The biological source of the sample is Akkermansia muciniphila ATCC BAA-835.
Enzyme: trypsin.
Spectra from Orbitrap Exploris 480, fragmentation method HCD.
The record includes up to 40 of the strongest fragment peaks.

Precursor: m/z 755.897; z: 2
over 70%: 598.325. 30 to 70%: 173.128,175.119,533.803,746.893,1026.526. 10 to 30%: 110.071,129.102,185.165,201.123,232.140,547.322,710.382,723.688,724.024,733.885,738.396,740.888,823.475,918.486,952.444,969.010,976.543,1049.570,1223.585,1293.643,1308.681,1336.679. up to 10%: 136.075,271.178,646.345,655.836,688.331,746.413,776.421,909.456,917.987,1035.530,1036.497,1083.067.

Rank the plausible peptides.
SIDESRLYASTLR, very high

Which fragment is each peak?
175.119 -> y1, 547.322 -> y5, 710.382 -> y6, 823.475 -> y7, 533.803 -> y9 2+, 598.325 -> y10 2+, 655.836 -> y11 2+, 201.123 -> b2, 688.331 -> b6, 1035.530 -> b9, 1223.585 -> b11, 1336.679 -> b12, 271.178 -> y2-NH3, 1049.570 -> y9-NH3, 1293.643 -> y11-NH3, 173.128 -> a2, 1308.681 -> a12, 746.893 -> p-H2O 2+, 136.075 -> immonium Y